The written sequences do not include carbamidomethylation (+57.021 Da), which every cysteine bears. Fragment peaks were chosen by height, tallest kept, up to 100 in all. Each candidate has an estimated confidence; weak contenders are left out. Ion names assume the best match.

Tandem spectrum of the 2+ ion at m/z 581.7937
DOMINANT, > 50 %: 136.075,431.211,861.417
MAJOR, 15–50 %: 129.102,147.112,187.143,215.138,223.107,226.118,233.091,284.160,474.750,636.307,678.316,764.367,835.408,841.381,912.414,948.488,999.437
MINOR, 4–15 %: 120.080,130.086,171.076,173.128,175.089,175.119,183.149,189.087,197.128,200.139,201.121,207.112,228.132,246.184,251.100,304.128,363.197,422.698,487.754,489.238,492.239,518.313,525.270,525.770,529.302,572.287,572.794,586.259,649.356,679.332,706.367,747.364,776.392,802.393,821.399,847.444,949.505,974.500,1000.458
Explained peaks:
  175.12 y1
  489.24 y4
  636.31 y5
  764.37 y6
  861.42 y7
  431.21 y7++
  974.50 y8
  487.75 y8++
  189.09 b2
  422.70 y7-NH3++
  171.08 b2-H2O
  284.16 b3-H2O
  572.79 prec-H2O++
  120.08 F immonium
Possible sequences:
1) STLPQFEGQR (firm, 99%)
Modified residues: none
Precursor error: -4.3 ppm
Intensity explained: 34%
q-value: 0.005
Protein match: Endocytosis protein RME-8 (rme-8, G5ED36)
Position in protein: 1175-1184
Organism: Caenorhabditis elegans
Precursor neutral mass: 1161.573 Da
Residues whose order the peaks leave open: S1-T2, E7-Q9

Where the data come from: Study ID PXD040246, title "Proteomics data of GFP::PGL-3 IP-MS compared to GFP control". The sample comes from Caenorhabditis elegans. Sample conditions: material: embryos; treatment: heat stress (26 °C); extract: GFP-Trap immunoprecipitation. The enzyme used for digestion was trypsin. The mass spectrometer used was Orbitrap Exploris 480, with HCD as the fragmentation method.